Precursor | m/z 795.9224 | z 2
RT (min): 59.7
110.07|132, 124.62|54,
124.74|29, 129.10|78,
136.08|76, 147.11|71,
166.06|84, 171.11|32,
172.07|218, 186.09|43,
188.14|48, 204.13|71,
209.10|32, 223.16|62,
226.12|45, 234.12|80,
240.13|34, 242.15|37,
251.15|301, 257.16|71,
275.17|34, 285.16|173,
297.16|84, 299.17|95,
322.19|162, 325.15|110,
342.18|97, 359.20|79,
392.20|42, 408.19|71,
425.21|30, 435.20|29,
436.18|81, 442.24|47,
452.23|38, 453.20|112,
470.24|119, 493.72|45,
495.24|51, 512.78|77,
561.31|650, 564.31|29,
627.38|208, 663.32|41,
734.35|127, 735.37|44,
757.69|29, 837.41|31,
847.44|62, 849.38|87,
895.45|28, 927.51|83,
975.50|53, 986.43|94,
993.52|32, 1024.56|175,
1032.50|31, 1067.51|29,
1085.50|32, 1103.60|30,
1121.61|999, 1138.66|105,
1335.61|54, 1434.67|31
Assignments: 147.11 -> y1 +K, 275.17 -> y2 +Q, 627.38 -> y6, 927.51 -> y9 +GGW, 1024.56 -> y10 +P, 512.78 -> y10^2, 1121.61 -> y11 +P, 561.31 -> y11^2, 172.07 -> b2 +GN, 285.16 -> b3 +L, 342.18 -> b4 +G, 470.24 -> b5 +Q, 129.10 -> y1-18, 325.15 -> b4-17, 452.23 -> b5-18, 453.20 -> b5-17, 257.16 -> a3, 442.24 -> a5, 171.11 -> LG internal, 186.09 -> GQ internal, 226.12 -> QP internal, 240.13 -> PAA internal, 242.15 -> LQ internal, 299.17 -> LGQ internal, 495.24 -> PPGGW internal
Best match: GNLGQPPGGWPAALQK
Certainty: secure
Also possible: none
Modified residues: none; Molecular formula: C72H111N21O20; Calculated monoisotopic mass: 1589.8314 Da; Cleavages seen: 9 of 15; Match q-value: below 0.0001; Protein match: Pyruvate carboxylase (Pden_4144, A1B9L4); Organism: Paracoccus denitrificans; Neutral mass: 1589.830 Da

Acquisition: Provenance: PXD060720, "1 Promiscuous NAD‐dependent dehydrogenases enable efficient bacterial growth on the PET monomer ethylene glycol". Species sampled: Paracoccus denitrificans SD1. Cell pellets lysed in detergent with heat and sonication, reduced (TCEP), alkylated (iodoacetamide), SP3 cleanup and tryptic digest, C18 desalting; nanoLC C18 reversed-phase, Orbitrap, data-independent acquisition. Recorded for this sample: material: cells. For digestion, trypsin was used. Mass spectrometer Orbitrap Exploris 480, fragmentation HCD.